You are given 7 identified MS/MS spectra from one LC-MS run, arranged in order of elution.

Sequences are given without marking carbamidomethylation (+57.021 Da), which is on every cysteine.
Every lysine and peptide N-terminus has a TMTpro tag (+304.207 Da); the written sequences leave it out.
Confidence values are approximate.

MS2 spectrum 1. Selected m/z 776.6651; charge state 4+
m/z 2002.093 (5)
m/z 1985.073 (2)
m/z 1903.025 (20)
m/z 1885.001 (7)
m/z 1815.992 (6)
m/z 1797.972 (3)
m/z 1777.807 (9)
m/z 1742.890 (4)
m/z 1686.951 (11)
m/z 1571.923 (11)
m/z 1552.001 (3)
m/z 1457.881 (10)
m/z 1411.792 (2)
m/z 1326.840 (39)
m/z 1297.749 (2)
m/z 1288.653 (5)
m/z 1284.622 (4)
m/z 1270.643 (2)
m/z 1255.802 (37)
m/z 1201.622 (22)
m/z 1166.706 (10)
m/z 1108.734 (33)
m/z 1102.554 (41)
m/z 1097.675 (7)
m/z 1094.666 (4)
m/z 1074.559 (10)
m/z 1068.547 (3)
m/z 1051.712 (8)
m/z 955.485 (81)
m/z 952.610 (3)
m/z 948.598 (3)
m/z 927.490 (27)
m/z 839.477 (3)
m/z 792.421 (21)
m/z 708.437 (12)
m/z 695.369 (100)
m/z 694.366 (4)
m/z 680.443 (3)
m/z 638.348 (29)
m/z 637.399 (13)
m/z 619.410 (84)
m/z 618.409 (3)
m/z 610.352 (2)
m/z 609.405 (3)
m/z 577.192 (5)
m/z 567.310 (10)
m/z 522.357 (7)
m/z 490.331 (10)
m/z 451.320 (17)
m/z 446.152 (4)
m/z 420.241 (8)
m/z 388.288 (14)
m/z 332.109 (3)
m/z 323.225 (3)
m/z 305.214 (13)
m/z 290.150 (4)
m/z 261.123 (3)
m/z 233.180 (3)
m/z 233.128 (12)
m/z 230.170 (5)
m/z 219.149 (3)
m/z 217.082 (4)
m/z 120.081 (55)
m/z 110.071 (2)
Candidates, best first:
1) DFAGPYFVSEDNMAFGKPAK - 99%
Mods: only the fixed ones
Intensity explained: 89%
Cleavages seen: 19 of 19
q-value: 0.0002
Measured neutral mass: 3102.631 Da
Peaks accounted for: 451.32 = y1, 522.36 = y2, 619.41 = y3, 1051.71 = y4, 1108.73 = y5, 1255.80 = y6, 1326.84 = y7, 1457.88 = y8, 1571.92 = y9, 1686.95 = y10, 1815.99 = y11, 1903.03 = y12, 2002.09 = y13, 420.24 = b1, 567.31 = b2, 638.35 = b3, 695.37 = b4, 792.42 = b5, 955.49 = b6, 1102.55 = b7, 1201.62 = b8, 1288.65 = b9, 1777.81 = b13, 1797.97 = y11-H2O, 1885.00 = y12-H2O, 1985.07 = y13-NH3, 1270.64 = b9-H2O, 610.35 = a3, 927.49 = a6, 1074.56 = a7, 217.08 = int SE, 233.13 = int PY-CO, 261.12 = int PY, 332.11 = int SED, 446.15 = int SEDN, 490.33 = int GK, 637.40 = int FGK, 708.44 = int AFGK, 120.08 = F immonium, 305.21 = intact tag

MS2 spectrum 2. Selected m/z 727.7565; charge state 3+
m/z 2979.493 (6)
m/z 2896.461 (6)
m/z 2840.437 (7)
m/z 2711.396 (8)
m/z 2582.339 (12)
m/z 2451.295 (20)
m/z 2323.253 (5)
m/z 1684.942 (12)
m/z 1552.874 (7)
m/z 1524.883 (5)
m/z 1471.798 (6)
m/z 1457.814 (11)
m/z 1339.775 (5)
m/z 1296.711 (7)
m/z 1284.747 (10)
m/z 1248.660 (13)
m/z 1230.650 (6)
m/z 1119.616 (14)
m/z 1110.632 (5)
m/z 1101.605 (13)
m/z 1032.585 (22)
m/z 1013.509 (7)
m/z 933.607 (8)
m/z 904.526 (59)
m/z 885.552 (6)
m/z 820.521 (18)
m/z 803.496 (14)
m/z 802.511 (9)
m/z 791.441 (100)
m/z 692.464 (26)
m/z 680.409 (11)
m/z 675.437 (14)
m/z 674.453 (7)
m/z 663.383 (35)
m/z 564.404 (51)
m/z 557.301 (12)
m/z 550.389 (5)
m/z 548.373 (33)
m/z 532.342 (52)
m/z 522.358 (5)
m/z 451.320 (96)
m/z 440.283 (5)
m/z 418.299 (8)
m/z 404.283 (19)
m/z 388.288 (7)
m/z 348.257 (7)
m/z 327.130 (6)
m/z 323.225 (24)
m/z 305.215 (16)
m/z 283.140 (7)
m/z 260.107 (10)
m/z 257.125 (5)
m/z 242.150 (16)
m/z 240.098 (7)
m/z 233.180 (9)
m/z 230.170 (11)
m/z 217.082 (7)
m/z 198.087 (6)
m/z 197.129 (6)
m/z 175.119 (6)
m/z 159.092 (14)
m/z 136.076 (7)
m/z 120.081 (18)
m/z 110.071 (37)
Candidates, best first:
1) VQMQLQSELQQLK - 99%
Mods: only the fixed ones
Intensity explained: 62%
Cleavages seen: 12 of 12
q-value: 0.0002
Measured neutral mass: 2180.248 Da
Peaks accounted for: 451.32 = y1, 564.40 = y2, 692.46 = y3, 820.52 = y4, 933.61 = y5, 404.28 = b1, 532.34 = b2, 663.38 = b3, 791.44 = b4, 904.53 = b5, 1032.59 = b6, 1119.62 = b7, 1248.66 = b8, 674.45 = y3-H2O, 675.44 = y3-NH3, 802.51 = y4-H2O, 803.50 = y4-NH3, 1101.61 = b7-H2O, 1230.65 = b8-H2O, 1471.80 = b10-H2O, 217.08 = int SE, 242.15 = int QL, 257.13 = int QQ, 260.11 = int QM, 305.22 = intact tag

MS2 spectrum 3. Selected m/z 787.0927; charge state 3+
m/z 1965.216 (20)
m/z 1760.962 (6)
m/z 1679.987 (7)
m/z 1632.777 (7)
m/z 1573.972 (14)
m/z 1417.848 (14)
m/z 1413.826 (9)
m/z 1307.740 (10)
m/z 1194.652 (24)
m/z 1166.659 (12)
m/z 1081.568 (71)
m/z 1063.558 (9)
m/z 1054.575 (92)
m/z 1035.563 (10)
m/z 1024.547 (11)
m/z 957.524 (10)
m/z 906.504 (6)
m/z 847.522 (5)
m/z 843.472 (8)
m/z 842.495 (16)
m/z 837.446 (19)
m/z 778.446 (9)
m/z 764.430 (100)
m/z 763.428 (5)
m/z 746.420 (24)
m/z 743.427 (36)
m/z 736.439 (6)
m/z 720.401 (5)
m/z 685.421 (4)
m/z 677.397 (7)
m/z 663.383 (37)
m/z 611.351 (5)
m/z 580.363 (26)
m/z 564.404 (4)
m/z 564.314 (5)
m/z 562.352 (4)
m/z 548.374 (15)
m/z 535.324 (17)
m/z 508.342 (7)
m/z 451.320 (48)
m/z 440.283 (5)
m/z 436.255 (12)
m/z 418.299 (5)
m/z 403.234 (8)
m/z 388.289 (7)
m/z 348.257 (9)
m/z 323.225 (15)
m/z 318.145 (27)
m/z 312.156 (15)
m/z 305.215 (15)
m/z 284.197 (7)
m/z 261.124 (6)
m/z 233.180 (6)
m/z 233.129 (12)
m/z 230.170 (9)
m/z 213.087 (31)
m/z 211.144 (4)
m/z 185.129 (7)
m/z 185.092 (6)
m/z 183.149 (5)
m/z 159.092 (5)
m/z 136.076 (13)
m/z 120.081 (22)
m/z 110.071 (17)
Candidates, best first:
1) MQLTQQLDLFPECK - 90%
Mods: only the fixed ones
Intensity explained: 15%
Cleavages seen: 8 of 13
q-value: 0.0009
Measured neutral mass: 2358.256 Da
Peaks accounted for: 451.32 = y1, 611.35 = y2, 837.45 = y4, 436.26 = b1, 564.31 = b2, 677.40 = b3, 778.45 = b4, 906.50 = b5, 120.08 = F immonium, 305.22 = intact tag

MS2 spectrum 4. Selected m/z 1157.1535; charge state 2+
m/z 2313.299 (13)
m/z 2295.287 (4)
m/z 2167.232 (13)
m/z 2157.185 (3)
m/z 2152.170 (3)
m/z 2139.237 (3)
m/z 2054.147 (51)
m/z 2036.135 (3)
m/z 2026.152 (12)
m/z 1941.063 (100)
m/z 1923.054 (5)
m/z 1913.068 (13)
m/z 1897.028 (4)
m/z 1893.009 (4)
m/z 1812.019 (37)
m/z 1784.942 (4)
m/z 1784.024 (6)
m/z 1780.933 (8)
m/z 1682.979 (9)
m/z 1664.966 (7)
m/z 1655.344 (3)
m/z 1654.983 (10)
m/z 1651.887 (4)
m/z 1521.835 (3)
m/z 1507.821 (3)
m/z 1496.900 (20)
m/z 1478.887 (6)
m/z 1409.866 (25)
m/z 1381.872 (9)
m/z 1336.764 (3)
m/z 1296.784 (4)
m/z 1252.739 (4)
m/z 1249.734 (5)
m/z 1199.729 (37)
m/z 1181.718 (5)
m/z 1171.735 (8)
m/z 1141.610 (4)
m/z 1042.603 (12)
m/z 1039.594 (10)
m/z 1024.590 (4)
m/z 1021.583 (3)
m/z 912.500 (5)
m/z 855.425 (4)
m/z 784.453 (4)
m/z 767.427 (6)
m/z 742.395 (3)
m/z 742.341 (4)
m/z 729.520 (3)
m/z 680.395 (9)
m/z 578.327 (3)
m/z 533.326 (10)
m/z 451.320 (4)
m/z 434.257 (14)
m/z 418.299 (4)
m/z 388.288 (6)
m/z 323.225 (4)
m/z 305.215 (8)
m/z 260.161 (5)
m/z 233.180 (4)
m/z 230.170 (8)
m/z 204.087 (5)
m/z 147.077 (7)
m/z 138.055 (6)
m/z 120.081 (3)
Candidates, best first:
1) EVFSKPISWEELLQ - 99%
Mods: only the fixed ones
Intensity explained: 76%
Cleavages seen: 13 of 13
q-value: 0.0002
Measured neutral mass: 2312.292 Da
Peaks accounted for: 147.08 = y1, 260.16 = y2, 434.26 = b1, 533.33 = b2, 680.40 = b3, 767.43 = b4, 1199.73 = b5, 1296.78 = b6, 1409.87 = b7, 1496.90 = b8, 1682.98 = b9, 1812.02 = b10, 1941.06 = b11, 2054.15 = b12, 2167.23 = b13, 1181.72 = b5-H2O, 1478.89 = b8-H2O, 1664.97 = b9-H2O, 1923.05 = b11-H2O, 2036.14 = b12-H2O, 1171.74 = a5, 1381.87 = a7, 1654.98 = a9, 1784.02 = a10, 1913.07 = a11, 2026.15 = a12, 2139.24 = a13, 2313.30 = precursor, 742.34 = int PISWEE, 120.08 = F immonium, 305.22 = intact tag

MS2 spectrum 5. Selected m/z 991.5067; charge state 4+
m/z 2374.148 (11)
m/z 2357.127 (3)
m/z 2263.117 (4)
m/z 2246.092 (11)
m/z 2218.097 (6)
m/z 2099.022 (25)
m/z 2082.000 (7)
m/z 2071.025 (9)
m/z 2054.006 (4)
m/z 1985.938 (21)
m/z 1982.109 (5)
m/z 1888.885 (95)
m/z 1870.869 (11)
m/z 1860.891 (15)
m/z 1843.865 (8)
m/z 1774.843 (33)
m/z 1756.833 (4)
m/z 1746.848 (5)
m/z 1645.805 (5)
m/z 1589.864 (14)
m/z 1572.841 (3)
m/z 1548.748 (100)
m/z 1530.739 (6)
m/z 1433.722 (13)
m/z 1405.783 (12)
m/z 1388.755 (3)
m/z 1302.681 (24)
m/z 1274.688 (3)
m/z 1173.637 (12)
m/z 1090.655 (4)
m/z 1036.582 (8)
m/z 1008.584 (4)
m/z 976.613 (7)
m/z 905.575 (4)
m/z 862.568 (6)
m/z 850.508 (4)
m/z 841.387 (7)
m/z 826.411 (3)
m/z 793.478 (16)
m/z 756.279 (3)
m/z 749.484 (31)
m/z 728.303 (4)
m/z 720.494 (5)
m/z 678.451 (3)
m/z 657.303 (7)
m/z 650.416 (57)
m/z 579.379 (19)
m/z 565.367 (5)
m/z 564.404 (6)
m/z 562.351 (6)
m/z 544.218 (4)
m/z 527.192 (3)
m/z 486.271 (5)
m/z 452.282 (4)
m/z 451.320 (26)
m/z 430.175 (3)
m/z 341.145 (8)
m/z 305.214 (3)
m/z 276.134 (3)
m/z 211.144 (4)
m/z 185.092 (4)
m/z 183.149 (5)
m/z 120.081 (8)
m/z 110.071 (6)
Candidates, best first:
1) FILDGWHEMDPENPLFQPSPSMNNLVAQK - 99%
Mods: only the fixed ones
Intensity explained: 92%
Cleavages seen: 25 of 28
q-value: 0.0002
Measured neutral mass: 3961.998 Da
Peaks accounted for: 451.32 = y1, 579.38 = y2, 650.42 = y3, 749.48 = y4, 862.57 = y5, 976.61 = y6, 1090.66 = y7, 1405.78 = y10, 1589.86 = y12, 452.28 = b1, 565.37 = b2, 678.45 = b3, 793.48 = b4, 850.51 = b5, 1036.58 = b6, 1173.64 = b7, 1302.68 = b8, 1433.72 = b9, 1548.75 = b10, 1645.81 = b11, 1774.84 = b12, 1888.89 = b13, 1985.94 = b14, 2099.02 = b15, 2246.09 = b16, 2374.15 = b17, 562.35 = y2-NH3, 1388.76 = y10-NH3, 1572.84 = y12-NH3, 1530.74 = b10-H2O, 1870.87 = b13-H2O, 2082.00 = b15-NH3, 2357.13 = b17-NH3, 1008.58 = a6, 1274.69 = a8, 1746.85 = a12, 1860.89 = a13, 2071.03 = a15, 2218.10 = a16, 183.15 = int PL-CO, 185.09 = int PS, 211.14 = int PL, 276.13 = int FQ, 341.15 = int PEN, 430.18 = int PSMN, 486.27 = int PLFQ, 544.22 = int PSMNN, 657.30 = int PSMNNL, 110.07 = H immonium, 120.08 = F immonium, 305.21 = intact tag

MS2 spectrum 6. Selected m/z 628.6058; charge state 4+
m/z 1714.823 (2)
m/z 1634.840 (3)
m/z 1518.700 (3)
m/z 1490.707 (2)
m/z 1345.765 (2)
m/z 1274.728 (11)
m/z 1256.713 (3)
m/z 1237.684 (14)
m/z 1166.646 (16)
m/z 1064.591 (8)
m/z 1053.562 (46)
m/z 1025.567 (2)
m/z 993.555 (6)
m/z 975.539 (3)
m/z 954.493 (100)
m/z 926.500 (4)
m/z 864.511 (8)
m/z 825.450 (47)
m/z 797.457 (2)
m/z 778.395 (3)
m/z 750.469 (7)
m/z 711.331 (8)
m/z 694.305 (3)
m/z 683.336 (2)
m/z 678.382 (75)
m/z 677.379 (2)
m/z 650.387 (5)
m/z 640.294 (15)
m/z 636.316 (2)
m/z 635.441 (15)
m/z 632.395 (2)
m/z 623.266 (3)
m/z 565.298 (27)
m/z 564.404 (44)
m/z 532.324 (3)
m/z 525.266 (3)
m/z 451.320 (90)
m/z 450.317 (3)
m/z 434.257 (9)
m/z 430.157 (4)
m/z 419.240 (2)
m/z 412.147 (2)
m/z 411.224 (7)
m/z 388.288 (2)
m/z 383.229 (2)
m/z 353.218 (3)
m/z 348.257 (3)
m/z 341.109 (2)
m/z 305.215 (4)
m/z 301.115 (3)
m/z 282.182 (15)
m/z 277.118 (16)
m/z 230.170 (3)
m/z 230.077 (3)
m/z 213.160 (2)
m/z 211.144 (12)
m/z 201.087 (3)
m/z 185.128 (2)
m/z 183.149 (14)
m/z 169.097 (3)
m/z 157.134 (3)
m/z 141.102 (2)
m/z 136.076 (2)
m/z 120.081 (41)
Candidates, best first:
1) EMIFEVLAPLAENDAIK - 99%
Mods: only the fixed ones
Intensity explained: 92%
Cleavages seen: 15 of 16
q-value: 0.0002
Measured neutral mass: 2510.394 Da
Peaks accounted for: 451.32 = y1, 564.40 = y2, 635.44 = y3, 750.47 = y4, 864.51 = y5, 993.56 = y6, 1064.59 = y7, 1274.73 = y9, 1345.77 = y10, 434.26 = b1, 565.30 = b2, 678.38 = b3, 825.45 = b4, 954.49 = b5, 1053.56 = b6, 1166.65 = b7, 1237.68 = b8, 975.54 = y6-H2O, 1256.71 = y9-H2O, 650.39 = a3, 797.46 = a4, 926.50 = a5, 1025.57 = a6, 141.10 = int AP-CO, 157.13 = int LA-CO, 169.10 = int AP, 183.15 = int PL-CO, 185.13 = int LA, 201.09 = int AE, 211.14 = int PL, 213.16 = int VL, 230.08 = int ND, 277.12 = int FE, 282.18 = int LAP, 301.12 = int NDA, 353.22 = int APLA, 411.22 = int PLAE, 430.16 = int AEND, 525.27 = int PLAEN, 640.29 = int PLAEND, 120.08 = F immonium, 305.22 = intact tag

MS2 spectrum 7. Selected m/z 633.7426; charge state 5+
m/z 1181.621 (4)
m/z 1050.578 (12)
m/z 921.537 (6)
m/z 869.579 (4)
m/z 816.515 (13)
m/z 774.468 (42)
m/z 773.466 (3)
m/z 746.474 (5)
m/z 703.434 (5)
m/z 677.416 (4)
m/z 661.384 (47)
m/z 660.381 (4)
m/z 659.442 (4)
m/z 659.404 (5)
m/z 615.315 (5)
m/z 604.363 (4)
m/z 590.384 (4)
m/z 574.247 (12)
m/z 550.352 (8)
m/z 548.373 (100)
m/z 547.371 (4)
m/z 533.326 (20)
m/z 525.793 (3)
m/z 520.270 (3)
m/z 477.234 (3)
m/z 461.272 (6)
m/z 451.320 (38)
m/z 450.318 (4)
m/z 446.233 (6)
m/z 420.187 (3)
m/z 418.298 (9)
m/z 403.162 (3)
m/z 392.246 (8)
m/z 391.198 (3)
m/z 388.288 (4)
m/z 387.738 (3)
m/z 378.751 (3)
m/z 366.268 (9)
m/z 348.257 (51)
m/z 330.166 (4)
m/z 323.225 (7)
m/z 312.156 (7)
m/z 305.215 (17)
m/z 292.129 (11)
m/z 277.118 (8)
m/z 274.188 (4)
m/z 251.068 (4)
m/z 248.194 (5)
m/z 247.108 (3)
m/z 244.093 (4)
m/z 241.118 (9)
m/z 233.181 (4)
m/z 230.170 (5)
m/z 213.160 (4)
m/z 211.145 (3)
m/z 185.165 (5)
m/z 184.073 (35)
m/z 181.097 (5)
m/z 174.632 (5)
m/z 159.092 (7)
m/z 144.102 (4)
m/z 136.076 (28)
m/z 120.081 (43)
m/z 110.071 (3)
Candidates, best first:
1) LDQLFEMADQYQYQVVLVEPK - 99%
Mods: only the fixed ones
Intensity explained: 59%
Cleavages seen: 10 of 20
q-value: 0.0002
Measured neutral mass: 3163.677 Da
Peaks accounted for: 451.32 = y1, 548.37 = y2, 677.42 = y3, 418.30 = b1, 533.33 = b2, 661.38 = b3, 774.47 = b4, 921.54 = b5, 1050.58 = b6, 1181.62 = b7, 659.40 = y3-H2O, 746.47 = a4, 185.17 = int VL-CO, 213.16 = int VL, 244.09 = int DQ, 277.12 = int FE, 292.13 = int QY, 391.20 = int YQV, 420.19 = int QYQ, 120.08 = F immonium, 136.08 = Y immonium, 305.22 = intact tag

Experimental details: Biological source: Rattus norvegicus. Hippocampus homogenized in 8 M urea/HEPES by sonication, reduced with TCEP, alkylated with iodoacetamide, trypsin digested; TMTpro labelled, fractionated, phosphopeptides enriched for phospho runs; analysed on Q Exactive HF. Experimental condition: material: hippocampus; time: aged (70 weeks old at start); tmt mix: ethanol gavage and water gavage rats; fraction: 8. The proteins underwent trypsin digestion. Instrument | Q Exactive HF.